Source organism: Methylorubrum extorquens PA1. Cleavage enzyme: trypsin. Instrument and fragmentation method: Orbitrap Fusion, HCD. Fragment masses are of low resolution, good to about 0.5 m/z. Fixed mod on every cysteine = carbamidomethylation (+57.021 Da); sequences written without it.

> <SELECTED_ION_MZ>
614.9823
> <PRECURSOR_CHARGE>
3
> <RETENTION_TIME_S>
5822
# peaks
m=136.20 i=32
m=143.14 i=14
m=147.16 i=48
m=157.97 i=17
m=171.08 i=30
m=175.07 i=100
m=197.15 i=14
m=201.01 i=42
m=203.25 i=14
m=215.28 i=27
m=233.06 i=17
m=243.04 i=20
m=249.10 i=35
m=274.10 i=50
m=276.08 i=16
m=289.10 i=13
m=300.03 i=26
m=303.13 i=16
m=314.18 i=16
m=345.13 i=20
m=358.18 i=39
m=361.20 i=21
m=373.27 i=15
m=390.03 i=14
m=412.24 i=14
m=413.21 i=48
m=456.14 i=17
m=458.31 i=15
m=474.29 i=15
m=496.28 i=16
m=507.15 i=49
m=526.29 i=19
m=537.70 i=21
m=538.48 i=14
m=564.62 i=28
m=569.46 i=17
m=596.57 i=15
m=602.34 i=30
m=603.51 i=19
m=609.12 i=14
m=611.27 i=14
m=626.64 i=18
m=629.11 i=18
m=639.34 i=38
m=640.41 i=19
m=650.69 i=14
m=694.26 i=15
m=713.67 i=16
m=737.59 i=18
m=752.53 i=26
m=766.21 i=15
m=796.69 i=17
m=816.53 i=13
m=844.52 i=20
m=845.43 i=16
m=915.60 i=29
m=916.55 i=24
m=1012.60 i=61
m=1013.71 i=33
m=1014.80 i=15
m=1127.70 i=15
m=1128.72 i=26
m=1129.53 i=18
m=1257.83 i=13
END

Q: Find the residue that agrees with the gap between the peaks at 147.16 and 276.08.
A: For a gap of 128.92, the match is glutamate (E), with residue mass 129.04.

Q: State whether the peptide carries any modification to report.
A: Yes. To be listed: carbamylation on the N-terminus.

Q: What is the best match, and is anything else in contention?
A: (carb)-MVAELEDPYILIHEK (90%)

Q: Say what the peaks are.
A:
imm(Y)	136.20
y1	147.16
b1	175.07
b2	274.10
y2	276.08
b3	345.13
y3	413.21
y7 2+	458.31
b4	474.29
y8 2+	507.15
y4	526.29
y9 2+	564.62
p-H2O 3+	609.12
y10 2+	629.11
y5	639.34
y5 isotope	640.41
y6	752.53
y7	915.60
y8	1012.60
y8 isotope	1013.71
y9	1127.70

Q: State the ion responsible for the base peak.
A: Assignment for m/z 175.07: b1, i.e. the first residue (M), charge 1+.

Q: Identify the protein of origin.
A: Chaperonin GroEL (groEL, A0A1S1NYT7), residues 211 to 225; it is shared, with other genes numbering 3.

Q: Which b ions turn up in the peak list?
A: b1, b2, b3 and b4.

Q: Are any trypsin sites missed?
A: The peptide contains none.